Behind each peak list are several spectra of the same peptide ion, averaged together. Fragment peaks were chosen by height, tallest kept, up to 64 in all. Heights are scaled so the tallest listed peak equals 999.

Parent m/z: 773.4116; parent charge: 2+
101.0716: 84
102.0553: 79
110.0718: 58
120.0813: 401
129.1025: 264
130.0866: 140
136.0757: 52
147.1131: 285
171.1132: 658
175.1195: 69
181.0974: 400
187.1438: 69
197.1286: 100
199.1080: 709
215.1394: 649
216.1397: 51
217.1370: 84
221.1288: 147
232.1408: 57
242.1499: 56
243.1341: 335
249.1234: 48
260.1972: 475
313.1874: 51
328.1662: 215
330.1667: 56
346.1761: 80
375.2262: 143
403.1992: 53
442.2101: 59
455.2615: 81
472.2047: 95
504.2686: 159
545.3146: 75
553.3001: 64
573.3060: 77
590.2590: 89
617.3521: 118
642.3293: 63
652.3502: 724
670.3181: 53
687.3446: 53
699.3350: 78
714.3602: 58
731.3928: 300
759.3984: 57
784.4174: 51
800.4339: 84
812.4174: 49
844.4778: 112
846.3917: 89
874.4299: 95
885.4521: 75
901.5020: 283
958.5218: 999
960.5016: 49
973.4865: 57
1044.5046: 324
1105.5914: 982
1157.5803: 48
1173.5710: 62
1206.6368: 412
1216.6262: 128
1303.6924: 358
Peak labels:
102.0553 E immonium
120.0813 F immonium
129.1025 y1-H2O
130.0866 y1-NH3
147.1131 y1
171.1132 internal GI
181.0974 internal PT-H2O
199.1080 internal PT
215.1394 a2
216.1397 a2 isotope
221.1288 internal TF-CO
243.1341 b2
249.1234 internal TF
260.1972 y2
328.1662 internal PTF-H2O
346.1761 internal PTF
375.2262 y3
403.1992 internal PTFG
472.2047 internal NLED
504.2686 y4
553.3001 y10++
573.3060 internal PTFGGI
617.3521 y5
652.3502 y12++
731.3928 y6
844.4778 y7
901.5020 y8
958.5218 y9
1105.5914 y10
1206.6368 y11
1303.6924 y12
Possible peptides:
1. LEPTFGGINLEDIK - 99%
PTMs: none
Calculated mass: 1544.8086 Da
Intensity explained: 80%
Species: Escherichia coli
Residues whose order the peaks leave open: L1-E2

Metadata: The sample was obtained from Escherichia coli. The technique used to fragment the peptides was HCD.